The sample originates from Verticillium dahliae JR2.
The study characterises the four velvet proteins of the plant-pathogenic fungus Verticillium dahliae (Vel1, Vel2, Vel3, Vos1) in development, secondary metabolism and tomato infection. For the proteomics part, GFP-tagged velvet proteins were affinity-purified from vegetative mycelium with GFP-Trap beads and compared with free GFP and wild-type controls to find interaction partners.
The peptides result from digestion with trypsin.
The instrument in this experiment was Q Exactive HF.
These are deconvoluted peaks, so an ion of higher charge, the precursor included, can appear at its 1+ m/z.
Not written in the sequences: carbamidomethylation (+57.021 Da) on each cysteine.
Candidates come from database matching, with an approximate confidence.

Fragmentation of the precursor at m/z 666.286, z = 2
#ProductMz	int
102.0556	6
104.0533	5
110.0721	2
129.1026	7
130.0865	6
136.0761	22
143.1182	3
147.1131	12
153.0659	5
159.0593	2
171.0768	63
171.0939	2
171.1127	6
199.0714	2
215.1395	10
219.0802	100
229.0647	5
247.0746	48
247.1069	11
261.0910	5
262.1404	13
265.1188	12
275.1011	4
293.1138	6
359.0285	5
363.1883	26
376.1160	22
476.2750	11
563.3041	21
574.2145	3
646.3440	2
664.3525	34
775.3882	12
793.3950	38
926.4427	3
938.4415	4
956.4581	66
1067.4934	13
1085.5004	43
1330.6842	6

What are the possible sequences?
DMEYETSLTDK
Certainty: 99%
Could also be: n/a

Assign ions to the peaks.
{"147.1131": "y1", "262.1404": "y2", "363.1883": "y3", "476.2750": "y4", "563.3041": "y5", "664.3525": "y6", "793.3950": "y7", "956.4581": "y8", "1085.5004": "y9", "247.0746": "b2", "376.1160": "b3", "129.1026": "y1-18", "130.0865": "y1-17", "646.3440": "y6-18", "775.3882": "y7-18", "938.4415": "y8-18", "1067.4934": "y9-18", "229.0647": "b2-18", "219.0802": "a2", "215.1395": "int. LT", "261.0910": "int. ME", "265.1188": "int. EY-28", "275.1011": "int. EY-18", "293.1138": "int. EY", "102.0556": "immonium E", "104.0533": "immonium M", "136.0761": "immonium Y"}

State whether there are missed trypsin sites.
Zero missed sites.

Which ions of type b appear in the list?
b2 and b3.

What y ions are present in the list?
y1, y2, y3, y4, y5, y6, y7, y8 and y9.